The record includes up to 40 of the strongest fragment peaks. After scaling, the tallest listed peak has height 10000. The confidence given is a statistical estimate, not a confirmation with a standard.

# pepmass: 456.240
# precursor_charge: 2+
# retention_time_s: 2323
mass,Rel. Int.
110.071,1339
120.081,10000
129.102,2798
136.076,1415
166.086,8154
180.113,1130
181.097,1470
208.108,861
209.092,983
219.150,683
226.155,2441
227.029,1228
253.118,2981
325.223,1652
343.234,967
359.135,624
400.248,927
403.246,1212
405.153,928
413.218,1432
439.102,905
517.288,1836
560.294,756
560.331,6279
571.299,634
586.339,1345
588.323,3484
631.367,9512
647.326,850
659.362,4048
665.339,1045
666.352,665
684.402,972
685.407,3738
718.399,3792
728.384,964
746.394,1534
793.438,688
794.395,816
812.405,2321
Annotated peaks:
F immonium	120.081
y1+	166.086
a2+	219.150
y2+	253.118
b3+	403.246
b4+	517.288
a5+	560.331
b5-NH3+	571.299
b5+	588.323
a6+	631.367
y6-H2O+	647.326
b6+	659.362
y6+	665.339
a7+	718.399
b7-H2O+	728.384
b7+	746.394
y7-H2O+	794.395
y7+	812.405
Best match: VFRNAASF [99%]
Molecular formula: C42H62N12O11
Calculated monoisotopic mass: 910.4661 Da
Share of listed intensity explained: 67%
Cleavages seen: 7 of 7
Protein: Perilipin-2 (PLIN2, Q99541)
Location: 356-363
Protein's organism: Homo sapiens
Precursor neutral mass: 910.465 Da

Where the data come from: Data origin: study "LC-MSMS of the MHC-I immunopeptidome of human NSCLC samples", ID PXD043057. The biological source of the sample is Homo sapiens. The sample: material: lung tumor tissue; clinical group: non-small cell lung carcinoma; extract: MHC class I immunoprecipitation (W6/32), eluted peptides. A protease was not used on the sample before the peptides were measured. The peptides were measured on orbitrap.